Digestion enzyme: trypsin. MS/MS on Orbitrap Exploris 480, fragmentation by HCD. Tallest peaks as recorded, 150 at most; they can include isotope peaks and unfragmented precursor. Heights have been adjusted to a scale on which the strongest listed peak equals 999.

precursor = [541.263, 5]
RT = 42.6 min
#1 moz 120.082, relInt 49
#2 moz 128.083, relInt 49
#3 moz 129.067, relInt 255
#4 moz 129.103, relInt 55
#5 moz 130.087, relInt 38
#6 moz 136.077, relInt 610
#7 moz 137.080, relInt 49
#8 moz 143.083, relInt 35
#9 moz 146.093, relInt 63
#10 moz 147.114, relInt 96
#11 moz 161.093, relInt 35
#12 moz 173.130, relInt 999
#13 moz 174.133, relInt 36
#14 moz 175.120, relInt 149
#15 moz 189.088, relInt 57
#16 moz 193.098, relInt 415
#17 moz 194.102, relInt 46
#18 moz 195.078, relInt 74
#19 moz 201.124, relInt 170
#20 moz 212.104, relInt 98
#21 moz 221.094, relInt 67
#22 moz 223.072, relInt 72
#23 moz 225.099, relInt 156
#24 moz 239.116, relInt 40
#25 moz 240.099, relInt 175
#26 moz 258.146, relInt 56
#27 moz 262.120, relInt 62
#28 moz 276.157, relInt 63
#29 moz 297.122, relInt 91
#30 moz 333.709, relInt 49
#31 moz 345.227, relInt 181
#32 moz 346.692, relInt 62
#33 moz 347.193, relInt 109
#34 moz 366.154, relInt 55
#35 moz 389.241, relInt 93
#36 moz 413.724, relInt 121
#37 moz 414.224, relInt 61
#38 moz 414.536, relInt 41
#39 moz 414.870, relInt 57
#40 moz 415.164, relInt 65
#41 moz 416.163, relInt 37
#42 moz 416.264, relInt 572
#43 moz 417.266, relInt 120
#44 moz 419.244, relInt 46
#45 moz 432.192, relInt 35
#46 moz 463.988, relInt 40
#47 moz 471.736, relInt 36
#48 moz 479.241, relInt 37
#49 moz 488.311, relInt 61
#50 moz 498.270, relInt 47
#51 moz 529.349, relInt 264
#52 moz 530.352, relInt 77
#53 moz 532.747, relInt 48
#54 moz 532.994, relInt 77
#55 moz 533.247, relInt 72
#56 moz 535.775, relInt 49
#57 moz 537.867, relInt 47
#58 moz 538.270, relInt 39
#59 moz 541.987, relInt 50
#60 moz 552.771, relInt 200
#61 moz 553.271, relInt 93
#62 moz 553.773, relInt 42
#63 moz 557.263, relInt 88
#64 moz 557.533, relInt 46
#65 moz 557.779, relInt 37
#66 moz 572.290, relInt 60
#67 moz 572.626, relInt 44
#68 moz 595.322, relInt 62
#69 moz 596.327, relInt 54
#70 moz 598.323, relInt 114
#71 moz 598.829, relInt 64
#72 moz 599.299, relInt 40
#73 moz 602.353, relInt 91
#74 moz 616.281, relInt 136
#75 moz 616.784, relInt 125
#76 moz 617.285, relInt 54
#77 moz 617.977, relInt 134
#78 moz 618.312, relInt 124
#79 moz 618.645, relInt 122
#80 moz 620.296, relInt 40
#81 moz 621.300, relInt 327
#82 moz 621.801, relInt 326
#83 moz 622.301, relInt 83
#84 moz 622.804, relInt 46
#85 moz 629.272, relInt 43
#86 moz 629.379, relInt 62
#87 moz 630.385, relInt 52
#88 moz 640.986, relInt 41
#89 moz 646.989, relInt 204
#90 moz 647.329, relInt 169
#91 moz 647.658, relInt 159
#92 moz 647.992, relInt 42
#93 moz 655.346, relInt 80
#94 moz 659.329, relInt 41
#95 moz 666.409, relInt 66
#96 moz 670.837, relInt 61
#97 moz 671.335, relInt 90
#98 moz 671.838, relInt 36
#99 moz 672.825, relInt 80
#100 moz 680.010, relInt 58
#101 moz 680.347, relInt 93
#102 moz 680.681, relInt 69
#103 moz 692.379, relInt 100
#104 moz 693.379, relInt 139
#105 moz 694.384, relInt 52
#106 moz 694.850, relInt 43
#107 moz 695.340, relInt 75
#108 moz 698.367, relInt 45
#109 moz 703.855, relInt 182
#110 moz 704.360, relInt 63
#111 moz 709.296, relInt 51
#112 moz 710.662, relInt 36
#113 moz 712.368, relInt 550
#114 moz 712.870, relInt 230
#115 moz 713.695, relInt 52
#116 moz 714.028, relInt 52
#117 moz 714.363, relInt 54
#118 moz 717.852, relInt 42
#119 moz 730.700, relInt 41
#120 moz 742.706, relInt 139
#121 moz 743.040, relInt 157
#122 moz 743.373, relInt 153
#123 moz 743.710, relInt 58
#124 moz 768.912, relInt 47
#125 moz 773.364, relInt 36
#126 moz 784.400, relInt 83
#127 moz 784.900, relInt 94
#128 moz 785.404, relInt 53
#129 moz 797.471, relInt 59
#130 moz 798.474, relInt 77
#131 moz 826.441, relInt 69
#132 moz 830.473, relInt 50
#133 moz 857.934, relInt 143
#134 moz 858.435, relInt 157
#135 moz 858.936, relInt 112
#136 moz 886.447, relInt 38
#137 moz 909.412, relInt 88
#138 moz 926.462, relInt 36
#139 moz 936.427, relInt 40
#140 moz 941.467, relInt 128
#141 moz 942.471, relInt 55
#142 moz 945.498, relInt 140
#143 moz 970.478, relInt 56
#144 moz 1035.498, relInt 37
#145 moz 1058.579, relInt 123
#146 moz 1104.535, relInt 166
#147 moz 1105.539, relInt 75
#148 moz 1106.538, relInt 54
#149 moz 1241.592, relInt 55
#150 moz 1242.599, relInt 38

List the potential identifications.
QQGYSTVSHFNIVHYDC[Carbamidomethyl]HLAAVR 0.99

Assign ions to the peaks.
120.082 (imm. F); 136.077 (imm. Y); 137.080 (imm. Y isotope); 143.083 (int AA); 161.093 (int ST-CO); 173.130 (int TV-CO); 174.133 (int TV-CO isotope); 175.120 (y1); 189.088 (int ST); 193.098 (int GY-CO); 194.102 (int GY-CO isotope); 201.124 (int TV); 221.094 (int GY); 225.099 (int SH); 239.116 (b2-H2O); 240.099 (b2-NH3); 262.120 (int FN); 297.122 (b3-NH3); 333.709 (y6^2); 345.227 (y3); 413.724 (y7^2); 414.224 (y7^2 isotope); 414.536 (y10^3); 414.870 (y10^3 isotope); 416.264 (y4); 417.266 (y4 isotope); 529.349 (y5); 530.352 (y5 isotope); 537.867 (prec-NH3^5); 552.771 (y9^2); 553.271 (y9^2 isotope); 553.773 (y9^2 2nd isotope); 572.290 (y14^3); 572.626 (y14^3 isotope); 616.281 (b11-H2O^2); 616.784 (b11-H2O^2 isotope); 617.285 (b11-H2O^2 2nd isotope); 617.977 (y15^3); 618.312 (y15^3 isotope); 618.645 (y15^3 2nd isotope); 621.300 (y10^2); 621.801 (y10^2 isotope); 622.301 (y10^2 2nd isotope); 622.804 (y10^2 3rd isotope); 646.989 (y16^3); 647.329 (y16^3 isotope); 647.658 (y16^3 2nd isotope); 647.992 (y16^3 3rd isotope); 666.409 (y6); 670.837 (y11^2); 671.335 (y11^2 isotope); 671.838 (y11^2 2nd isotope); 672.825 (b12-H2O^2); 680.010 (y17^3); 680.347 (y17^3 isotope); 680.681 (y17^3 2nd isotope); 713.695 (y18^3); 714.028 (y18^3 isotope); 714.363 (y18^3 2nd isotope); 742.706 (y19^3); 743.040 (y19^3 isotope); 743.373 (y19^3 2nd isotope); 743.710 (y19^3 3rd isotope); 784.400 (y13^2); 784.900 (y13^2 isotope); 785.404 (y13^2 2nd isotope); 826.441 (y7); 857.934 (y14^2); 858.435 (y14^2 isotope); 858.936 (y14^2 2nd isotope); 926.462 (y15^2); 941.467 (y8); 942.471 (y8 isotope); 1104.535 (y9); 1105.539 (y9 isotope); 1106.538 (y9 2nd isotope); 1241.592 (y10); 1242.599 (y10 isotope)

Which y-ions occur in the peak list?
y1, y3, y4, y5, y6, y7, y8, y9, y10, y11, y13, y14, y15, y16, y17, y18 and y19.

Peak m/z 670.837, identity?
m/z 670.837 is assigned as y11^2, that is, the last 11 residues (VHYDCHLAAVR), charge 2+.